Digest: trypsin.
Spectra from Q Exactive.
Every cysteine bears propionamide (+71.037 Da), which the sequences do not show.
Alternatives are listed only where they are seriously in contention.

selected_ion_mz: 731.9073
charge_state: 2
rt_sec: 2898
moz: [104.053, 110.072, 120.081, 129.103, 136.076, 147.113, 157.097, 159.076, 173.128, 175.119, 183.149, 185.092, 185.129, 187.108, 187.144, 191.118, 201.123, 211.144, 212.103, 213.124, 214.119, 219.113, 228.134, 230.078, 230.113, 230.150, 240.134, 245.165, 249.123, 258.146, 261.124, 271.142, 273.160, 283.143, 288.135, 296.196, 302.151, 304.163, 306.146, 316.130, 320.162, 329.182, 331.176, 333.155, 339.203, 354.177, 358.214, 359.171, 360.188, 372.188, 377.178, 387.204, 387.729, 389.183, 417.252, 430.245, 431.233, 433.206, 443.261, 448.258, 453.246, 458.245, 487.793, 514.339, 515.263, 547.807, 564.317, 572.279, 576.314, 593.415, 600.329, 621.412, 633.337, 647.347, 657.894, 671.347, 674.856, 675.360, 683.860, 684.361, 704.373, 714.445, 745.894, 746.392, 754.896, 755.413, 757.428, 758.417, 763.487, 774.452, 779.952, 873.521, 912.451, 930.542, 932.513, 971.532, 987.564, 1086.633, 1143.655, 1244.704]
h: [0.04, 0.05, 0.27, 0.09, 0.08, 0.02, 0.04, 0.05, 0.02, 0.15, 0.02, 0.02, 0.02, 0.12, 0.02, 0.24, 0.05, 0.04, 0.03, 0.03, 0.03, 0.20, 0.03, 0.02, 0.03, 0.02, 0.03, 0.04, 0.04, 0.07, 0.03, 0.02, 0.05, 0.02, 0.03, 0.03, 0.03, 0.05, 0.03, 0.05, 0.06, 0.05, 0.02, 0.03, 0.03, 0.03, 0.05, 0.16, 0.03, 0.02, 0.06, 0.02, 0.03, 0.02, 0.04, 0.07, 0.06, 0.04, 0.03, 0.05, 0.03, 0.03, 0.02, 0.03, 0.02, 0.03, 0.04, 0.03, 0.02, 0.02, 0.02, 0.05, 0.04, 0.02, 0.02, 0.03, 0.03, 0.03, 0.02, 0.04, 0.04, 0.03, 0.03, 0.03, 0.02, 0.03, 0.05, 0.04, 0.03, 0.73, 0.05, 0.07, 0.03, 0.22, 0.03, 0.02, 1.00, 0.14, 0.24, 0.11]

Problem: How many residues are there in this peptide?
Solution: 14 amino acid residues.

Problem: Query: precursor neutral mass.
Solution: The m/z less the proton mass (1.00728), all multiplied by 2, is 1461.800 Da.

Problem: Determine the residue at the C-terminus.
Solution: That is arginine (R).

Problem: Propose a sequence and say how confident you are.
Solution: AFTGVGGVPLFIER
Conf.: secure

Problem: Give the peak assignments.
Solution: 120.081 -> F immonium | 129.103 -> internal GV-CO | 157.097 -> internal GV | 159.076 -> internal TG | 175.119 -> y1 | 183.149 -> internal PL-CO | 191.118 -> a2 | 211.144 -> internal PL | 214.119 -> internal GVG | 219.113 -> b2 | 240.134 -> internal TGV-H2O | 249.123 -> internal FT | 258.146 -> internal TGV | 271.142 -> internal GVGG | 288.135 -> internal FTG-H2O | 302.151 -> b3-H2O | 304.163 -> y2 | 306.146 -> internal FTG | 320.162 -> b3 | 358.214 -> internal PLF | 359.171 -> b4-H2O | 458.245 -> b5-H2O | 515.263 -> b6-H2O | 564.317 -> y4 | 572.279 -> b7-H2O | 671.347 -> b8-H2O | 757.428 -> y6-NH3 | 774.452 -> y6 | 873.521 -> y7 | 930.542 -> y8 | 987.564 -> y9 | 1086.633 -> y10 | 1143.655 -> y11 | 1244.704 -> y12

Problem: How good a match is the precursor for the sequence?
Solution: The theoretical value, m/z 731.9063, yields a relative error of +1.4 ppm.

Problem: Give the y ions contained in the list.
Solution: y1, y2, y4, y6, y7, y8, y9, y10, y11 and y12.